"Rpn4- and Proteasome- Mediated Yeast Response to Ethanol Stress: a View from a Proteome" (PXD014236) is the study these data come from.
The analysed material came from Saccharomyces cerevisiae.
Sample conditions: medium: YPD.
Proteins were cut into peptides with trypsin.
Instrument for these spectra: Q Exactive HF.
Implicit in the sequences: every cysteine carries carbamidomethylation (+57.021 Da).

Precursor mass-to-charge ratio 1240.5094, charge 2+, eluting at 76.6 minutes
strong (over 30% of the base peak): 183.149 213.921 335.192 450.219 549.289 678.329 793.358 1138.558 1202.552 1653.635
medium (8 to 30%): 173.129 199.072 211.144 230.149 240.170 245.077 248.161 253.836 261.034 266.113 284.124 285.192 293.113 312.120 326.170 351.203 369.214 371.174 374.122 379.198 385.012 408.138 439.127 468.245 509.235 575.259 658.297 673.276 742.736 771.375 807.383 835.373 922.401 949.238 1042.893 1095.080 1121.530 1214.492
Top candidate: AEGPLCSICYDEYEDEVDSTK
Confidence: 90%
Explained intensity: 36% | Species: Saccharomyces cerevisiae
Fragment assignments: y2-H2O+ (230.149) | y2+ (248.161) | internal EGP-H2O (266.113) | internal EGP (284.124) | y3+ (335.192) | internal PLC (371.174) | internal EDE (374.122) | internal YDE (408.138) | internal CYD (439.127) | y4+ (450.219) | b5+ (468.245) | y5+ (549.289) | y6+ (678.329) | y7+ (793.358) | y8+ (922.401)